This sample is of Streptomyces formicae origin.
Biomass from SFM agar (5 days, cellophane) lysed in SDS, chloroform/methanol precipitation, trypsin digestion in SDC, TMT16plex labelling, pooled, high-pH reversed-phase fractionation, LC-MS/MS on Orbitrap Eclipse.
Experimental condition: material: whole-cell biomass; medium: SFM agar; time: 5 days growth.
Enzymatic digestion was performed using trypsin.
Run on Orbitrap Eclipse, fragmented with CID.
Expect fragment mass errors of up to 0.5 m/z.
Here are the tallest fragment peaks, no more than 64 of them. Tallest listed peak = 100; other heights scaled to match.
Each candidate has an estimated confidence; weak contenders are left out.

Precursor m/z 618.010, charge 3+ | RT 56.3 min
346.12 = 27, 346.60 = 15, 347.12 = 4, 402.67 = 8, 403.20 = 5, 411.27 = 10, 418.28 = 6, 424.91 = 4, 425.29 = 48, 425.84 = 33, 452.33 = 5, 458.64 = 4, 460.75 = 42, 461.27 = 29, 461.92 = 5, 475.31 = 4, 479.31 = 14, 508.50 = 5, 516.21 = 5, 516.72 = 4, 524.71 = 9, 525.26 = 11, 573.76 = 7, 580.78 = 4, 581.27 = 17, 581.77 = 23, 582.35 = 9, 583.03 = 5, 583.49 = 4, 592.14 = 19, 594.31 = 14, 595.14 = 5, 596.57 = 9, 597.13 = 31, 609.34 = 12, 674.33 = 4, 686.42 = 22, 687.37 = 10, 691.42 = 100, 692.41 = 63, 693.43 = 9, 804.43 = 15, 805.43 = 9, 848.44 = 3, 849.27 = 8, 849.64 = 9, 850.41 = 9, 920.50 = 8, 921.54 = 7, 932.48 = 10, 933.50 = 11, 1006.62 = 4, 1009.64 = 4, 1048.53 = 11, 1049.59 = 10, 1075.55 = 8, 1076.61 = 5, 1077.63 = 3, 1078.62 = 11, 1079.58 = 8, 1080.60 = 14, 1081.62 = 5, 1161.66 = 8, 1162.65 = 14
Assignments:
594.31: y5+
691.42: y6+
804.43: y7+
402.67: y7++
932.48: y8+
418.28: b1+
475.31: b2+
686.42: b4+
425.29: b5++
920.50: b6+
460.75: b6++
1048.53: b7+
525.26: b7++
1161.66: b8+
581.77: b8++
674.33: y6-NH3+
479.31: y4-H2O+ or y13+++
595.14: y5+ 13C
687.37: b4+ 13C
805.43: y7+ 13C
1049.59: b7+ 13C
First choice: (+304.21)-IGPNYAQLPPNHAR (99%)
Chemical formula: C77[13C]7H131N23[15N]2O22
Matched intensity: 45%
Cleavages seen: 8 of 13
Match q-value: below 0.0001
Taxon: Streptomyces formicae
Precursor neutral mass: 1851.008 Da